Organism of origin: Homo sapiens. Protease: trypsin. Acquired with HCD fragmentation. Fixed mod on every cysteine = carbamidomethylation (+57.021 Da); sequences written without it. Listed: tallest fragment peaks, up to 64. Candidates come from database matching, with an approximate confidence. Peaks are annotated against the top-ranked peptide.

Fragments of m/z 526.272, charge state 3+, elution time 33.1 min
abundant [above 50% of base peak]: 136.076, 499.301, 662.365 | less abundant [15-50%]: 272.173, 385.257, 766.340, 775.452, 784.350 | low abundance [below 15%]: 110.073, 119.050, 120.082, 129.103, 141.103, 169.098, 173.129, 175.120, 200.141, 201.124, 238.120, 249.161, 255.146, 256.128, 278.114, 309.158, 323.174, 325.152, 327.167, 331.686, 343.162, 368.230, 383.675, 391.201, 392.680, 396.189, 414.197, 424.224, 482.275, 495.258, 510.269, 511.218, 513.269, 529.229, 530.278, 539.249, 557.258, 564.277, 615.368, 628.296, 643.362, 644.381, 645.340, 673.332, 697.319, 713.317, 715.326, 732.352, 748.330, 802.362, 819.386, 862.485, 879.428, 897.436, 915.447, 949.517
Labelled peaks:
y1 175.120
y2 272.173
y3 385.257
y4 499.301
y5 662.365
y5++ 331.686
y6 775.452
y7 862.485
y8 949.517
b2 169.098
b3 256.128
b4 327.167
b5 414.197
b6 513.269
b7 628.296
b8 715.326
b9 802.362
b10 915.447
y2-NH3 255.146
y3-NH3 368.230
y4-NH3 482.275
y5-NH3 645.340
y5-NH3++ 323.174
b3-H2O 238.120
b4-H2O 309.158
b5-H2O 396.189
b6-H2O 495.258
b8-H2O 697.319
b9-H2O 784.350
b10-H2O 897.436
a2 141.103
int(SL-CO) 173.129
int(SL) 201.124
int(YN) 278.114
int(PSAS) 343.162
int(LYN) 391.201
int(PSASVD) 557.258
imm Y 136.076
Assignment: APSASVDSSLYNLPR
Match probability: 0.99
Mods: none
Molecular formula: C68H109N19O24
Theoretical neutral mass: 1575.7893 Da
Backbone bonds with an ion: 13 of 14
Protein match: GRB2-associated-binding protein 1 (GAB1, Q13480)
Species: Homo sapiens
Residues whose order the peaks leave open: A1-P2